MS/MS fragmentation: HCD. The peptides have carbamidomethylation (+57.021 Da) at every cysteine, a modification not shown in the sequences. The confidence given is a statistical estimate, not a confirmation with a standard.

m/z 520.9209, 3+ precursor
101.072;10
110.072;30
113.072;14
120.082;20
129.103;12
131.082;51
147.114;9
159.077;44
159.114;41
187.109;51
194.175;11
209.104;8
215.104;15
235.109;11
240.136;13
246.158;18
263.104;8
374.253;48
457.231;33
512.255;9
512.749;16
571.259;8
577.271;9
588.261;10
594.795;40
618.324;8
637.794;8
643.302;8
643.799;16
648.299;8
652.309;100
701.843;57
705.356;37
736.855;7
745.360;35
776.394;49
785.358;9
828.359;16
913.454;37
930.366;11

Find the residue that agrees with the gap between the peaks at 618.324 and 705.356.
The interval measures 87.032 and matches serine (S), residue mass 87.032.

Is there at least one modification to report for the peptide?
No.

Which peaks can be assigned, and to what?
147.114 -> y1 +K, 374.253 -> y3 +AR, 618.324 -> y5 +ED, 705.356 -> y6 +S, 776.394 -> y7 +A, 913.454 -> y8 +H, 457.231 -> y8^2+, 594.795 -> y10^2+ +FQ, 652.309 -> y11^2+ +D, 701.843 -> y12^2+ +V, 745.360 -> y13^2+ +S, 159.077 -> b2 +AS, 648.299 -> b6, 785.358 -> b7 +H, 129.103 -> y1-H2O, 512.255 -> y9-H2O^2+, 512.749 -> y9-NH3^2+, 643.302 -> y11-H2O^2+, 643.799 -> y11-NH3^2+, 240.136 -> b3-H2O, 131.082 -> a2, 159.114 -> int SV-CO, 187.109 -> int SV, 209.104 -> int HA, 215.104 -> int VD, 235.109 -> int DF-CO, 263.104 -> int DF, 101.072 -> immonium Q, 110.072 -> immonium H, 120.082 -> immonium F

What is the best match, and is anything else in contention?
ASVDFQHASEDARK
Probability: 0.99

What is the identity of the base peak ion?
m/z 652.309 is y11^2+: the last 11 residues (DFQHASEDARK), charge 2+.

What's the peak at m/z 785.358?
Identity of m/z 785.358: b7 - the first 7 residues (ASVDFQH), charge 1+.

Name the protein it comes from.
Leukocyte elastase inhibitor (SERPINB1, P30740), residues 117 to 130.

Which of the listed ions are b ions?
b2, b6 and b7.